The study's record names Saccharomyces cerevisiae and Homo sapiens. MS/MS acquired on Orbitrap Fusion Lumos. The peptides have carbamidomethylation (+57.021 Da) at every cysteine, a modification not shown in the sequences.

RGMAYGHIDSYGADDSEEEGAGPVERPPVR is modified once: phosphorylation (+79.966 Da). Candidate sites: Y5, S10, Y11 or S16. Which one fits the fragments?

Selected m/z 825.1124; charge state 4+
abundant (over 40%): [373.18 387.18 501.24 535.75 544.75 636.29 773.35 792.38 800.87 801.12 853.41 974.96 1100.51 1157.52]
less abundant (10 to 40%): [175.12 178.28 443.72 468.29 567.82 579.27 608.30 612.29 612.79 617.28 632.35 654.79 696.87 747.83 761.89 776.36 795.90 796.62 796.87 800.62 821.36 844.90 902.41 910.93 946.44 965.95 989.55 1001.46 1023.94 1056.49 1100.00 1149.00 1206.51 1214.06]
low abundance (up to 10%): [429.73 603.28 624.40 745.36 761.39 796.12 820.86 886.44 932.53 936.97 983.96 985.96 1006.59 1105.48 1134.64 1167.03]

Modification at S16 explains b12++ at 654.79, b14++ at 747.83 and y19++ at 1023.94; modification at Y11 does not. A modification at S16 accounts for b10++ at 544.75, b12++ at 654.79 and y19++ at 1023.94, whereas one at S10 does not. Putting the modification on S16 matches b7++ at 387.18, b6 at 636.29 and b7 at 773.35; putting it on Y5 does not. Answer: S16 (RGMAYGHIDSYGADDS(+79.97)EEEGAGPVERPPVR).

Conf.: 99%
Peak labels: 175.12 is y1, 387.18 is b7++, 443.72 is b8++, 468.29 is y4, 501.24 is b9++, 535.75 is b10-H2O++, 544.75 is b10++, 567.82 is y11++, 579.27 is b5, 608.30 is a6, 617.28 is b11-H2O++, 624.40 is y5, 632.35 is y12++, 636.29 is b6, 654.79 is b12++, 696.87 is y13++, 745.36 is a7, 747.83 is b14++, 761.39 is y14++, 761.89 is y14++ M+1, 773.35 is b7, 795.90 is y15-H3PO4++, 800.62 is p-H3PO4++++, 800.87 is p-H3PO4++++ M+1, 801.12 is p-H3PO4++++ M+2, 820.86 is p-NH3++++, 853.41 is y16-H3PO4++, 886.44 is b8, 910.93 is y17-H3PO4++, 932.53 is y8-NH3, 946.44 is y18-H3PO4++, 974.96 is y19-H3PO4++, 989.55 is y9-NH3, 1001.46 is b9, 1006.59 is y9, 1023.94 is y19++, 1056.49 is y20-H3PO4++, 1100.00 is y21-H3PO4++, 1100.51 is y21-H3PO4++ M+1, 1105.48 is y20++, 1134.64 is y11, 1149.00 is y21++, 1157.52 is y22-H3PO4++, 1206.51 is y22++, 1214.06 is y23-H3PO4++